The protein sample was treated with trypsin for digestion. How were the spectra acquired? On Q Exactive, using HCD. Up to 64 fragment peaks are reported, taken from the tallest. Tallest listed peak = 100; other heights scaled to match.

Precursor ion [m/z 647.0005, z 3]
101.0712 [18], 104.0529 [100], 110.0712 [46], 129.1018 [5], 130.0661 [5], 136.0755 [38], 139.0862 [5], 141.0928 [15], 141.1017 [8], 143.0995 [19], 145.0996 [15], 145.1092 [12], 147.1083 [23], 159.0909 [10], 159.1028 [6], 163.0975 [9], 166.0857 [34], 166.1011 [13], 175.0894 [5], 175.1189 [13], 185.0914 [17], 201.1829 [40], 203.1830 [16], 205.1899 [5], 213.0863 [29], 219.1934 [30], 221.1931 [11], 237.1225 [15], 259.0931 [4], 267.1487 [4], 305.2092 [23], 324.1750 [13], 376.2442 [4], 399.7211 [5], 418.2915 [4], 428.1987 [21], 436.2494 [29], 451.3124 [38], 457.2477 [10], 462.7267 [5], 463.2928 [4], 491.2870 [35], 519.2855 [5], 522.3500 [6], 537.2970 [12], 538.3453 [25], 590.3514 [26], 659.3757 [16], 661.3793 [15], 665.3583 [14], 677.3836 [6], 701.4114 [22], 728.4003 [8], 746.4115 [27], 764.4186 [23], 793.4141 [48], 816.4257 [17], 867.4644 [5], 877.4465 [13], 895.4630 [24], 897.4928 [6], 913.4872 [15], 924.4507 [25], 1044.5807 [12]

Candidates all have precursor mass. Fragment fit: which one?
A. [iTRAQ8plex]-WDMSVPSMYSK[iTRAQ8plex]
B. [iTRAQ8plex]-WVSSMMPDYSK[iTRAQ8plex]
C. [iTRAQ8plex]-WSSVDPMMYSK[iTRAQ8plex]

B: [iTRAQ8plex]-WVSSMMPDYSK[iTRAQ8plex]. Matched ions (b and y): 4 for A, 11 for B and 6 for C.

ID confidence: 99%
Matched peaks:
- y1+, 451.3124
- y2+, 538.3453
- y3+, 701.4114
- y4+, 816.4257
- y5+, 913.4872
- y5++, 457.2477
- b1+, 491.2870
- b2+, 590.3514
- b3+, 677.3836
- b4+, 764.4186
- b5+, 895.4630
- y4-H2O++, 399.7211
- b3-H2O+, 659.3757
- b4-H2O+, 746.4115
- b5-H2O+, 877.4465
- a1+, 463.2928
- a5+, 867.4644
- PD-CO internal, 185.0914
- PD internal, 213.0863
- immonium M, 104.0529
- immonium Y, 136.0755
- immonium W, 159.0909
- tag ion, 305.2092